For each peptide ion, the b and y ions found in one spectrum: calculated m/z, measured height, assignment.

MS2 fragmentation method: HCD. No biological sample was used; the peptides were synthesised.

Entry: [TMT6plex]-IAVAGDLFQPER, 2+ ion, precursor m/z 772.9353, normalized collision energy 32
<peaks>
peak 175.119 / 45 <y1>
peak 304.162 / 1 <y2>
peak 343.254 / 77 <b1>
peak 401.214 / 25 <y3>
peak 414.291 / 62 <b2>
peak 513.360 / 53 <b3>
peak 529.273 / 7 <y4>
peak 584.397 / 27 <b4>
peak 641.418 / 6 <b5>
peak 676.341 / 7 <y5>
peak 756.445 / 98 <b6>
peak 789.425 / 100 <y6>
peak 869.529 / 27 <b7>
peak 904.452 / 5 <y7>
peak 961.474 / 24 <y8>
peak 1016.598 / 22 <b8>
peak 1032.511 / 45 <y9>
peak 1131.579 / 28 <y10>
peak 1144.656 / 30 <b9>
peak 1202.616 / 71 <y11>
peak 1370.752 / 11 <b11>
</peaks>

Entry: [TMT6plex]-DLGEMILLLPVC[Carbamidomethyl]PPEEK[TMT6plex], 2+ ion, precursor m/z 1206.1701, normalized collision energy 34
<peaks>
peak 345.197 / 14 <b1>
peak 376.276 / 20 <y1>
peak 458.281 / 11 <b2>
peak 505.318 / 14 <y2>
peak 515.303 / 7 <b3>
peak 592.813 / 1 <y8²⁺>
peak 634.361 / 2 <y3>
peak 644.345 / 31 <b4>
peak 731.414 / 13 <y4>
peak 775.386 / 48 <b5>
peak 828.466 / 100 <y5>
peak 888.470 / 61 <b6>
peak 988.497 / 30 <y6>
peak 1001.554 / 81 <b7>
peak 1087.566 / 3 <y7>
peak 1114.638 / 78 <b8>
peak 1184.618 / 95 <y8>
peak 1227.722 / 43 <b9>
peak 1297.702 / 18 <y9>
peak 1410.786 / 7 <y10>
peak 1523.870 / 5 <y11>
peak 1583.874 / 1 <b12>
</peaks>

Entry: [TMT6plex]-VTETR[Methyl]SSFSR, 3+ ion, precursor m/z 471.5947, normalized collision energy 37
<peaks>
peak 175.119 / 30 <y1>
peak 262.151 / 3 <y2>
peak 329.239 / 11 <b1>
peak 409.219 / 10 <y3>
peak 415.750 / 2 <b5²⁺>
peak 427.728 / 100 <y7²⁺>
peak 430.286 / 19 <b2>
peak 496.251 / 14 <y4>
peak 502.782 / 13 <b7²⁺>
peak 542.773 / 8 <y9²⁺>
peak 559.329 / 39 <b3>
peak 576.317 / 9 <b8²⁺>
peak 583.283 / 38 <y5>
peak 619.833 / 23 <b9²⁺>
peak 660.377 / 8 <b4>
</peaks>

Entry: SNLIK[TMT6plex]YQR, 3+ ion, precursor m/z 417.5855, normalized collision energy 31
<peaks>
peak 175.119 / 25 <y1>
peak 202.082 / 42 <b2>
peak 303.178 / 5 <y2>
peak 315.166 / 8 <b3>
peak 412.253 / 100 <y4²⁺>
peak 466.241 / 19 <y3>
peak 468.795 / 73 <y5²⁺>
peak 525.337 / 68 <y6²⁺>
peak 582.359 / 10 <y7²⁺>
</peaks>